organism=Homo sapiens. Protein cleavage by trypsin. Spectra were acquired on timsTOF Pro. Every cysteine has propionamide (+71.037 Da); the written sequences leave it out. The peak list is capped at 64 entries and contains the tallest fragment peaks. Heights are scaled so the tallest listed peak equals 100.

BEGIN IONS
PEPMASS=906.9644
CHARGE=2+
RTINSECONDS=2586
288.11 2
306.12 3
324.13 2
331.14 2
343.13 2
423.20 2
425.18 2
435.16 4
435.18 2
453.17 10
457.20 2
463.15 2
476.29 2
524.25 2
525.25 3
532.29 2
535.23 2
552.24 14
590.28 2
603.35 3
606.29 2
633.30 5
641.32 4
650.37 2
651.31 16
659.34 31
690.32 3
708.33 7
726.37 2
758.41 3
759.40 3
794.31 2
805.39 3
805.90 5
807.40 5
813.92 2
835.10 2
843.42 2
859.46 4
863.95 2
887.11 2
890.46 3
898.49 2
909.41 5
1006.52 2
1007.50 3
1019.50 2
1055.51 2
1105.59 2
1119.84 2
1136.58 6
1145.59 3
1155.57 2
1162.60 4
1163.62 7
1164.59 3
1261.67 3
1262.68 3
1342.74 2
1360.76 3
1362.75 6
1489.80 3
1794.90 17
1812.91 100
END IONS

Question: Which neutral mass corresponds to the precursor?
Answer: 1811.914 Da, the result of (m/z minus 1.00728) times 2.

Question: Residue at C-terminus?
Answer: Lysine, i.e. K.

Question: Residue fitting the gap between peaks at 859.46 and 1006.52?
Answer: The peaks are 147.06 apart, matching phenylalanine (F) with residue mass 147.07.

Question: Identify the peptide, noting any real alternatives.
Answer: EGHEVVGVFTVPDKDGK
Match probability: 0.99
Other possibilities: -

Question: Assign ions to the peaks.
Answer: 306.12 b3-H2O | 324.13 b3 | 425.18 a4 | 435.16 b4-H2O | 453.17 b4 | 524.25 a5 | 552.24 b5 | 633.30 b6-H2O | 641.32 y6-H2O | 651.31 b6 | 659.34 y6 | 690.32 b7-H2O | 708.33 b7 | 758.41 y7 | 805.39 b15²⁺ | 805.90 b15²⁺ M+1 | 807.40 b8 | 813.92 y15²⁺ | 859.46 y8 | 1006.52 y9 | 1055.51 b10 | 1105.59 y10 | 1136.58 b11-H2O | 1145.59 y11-NH3 | 1162.60 y11 | 1261.67 y12 | 1262.68 y12 M+1 | 1342.74 y13-H2O | 1360.76 y13 | 1489.80 y14 | 1812.91 parent

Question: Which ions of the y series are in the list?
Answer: y6, y7, y8, y9, y10, y11, y12, y13, y14 and y15.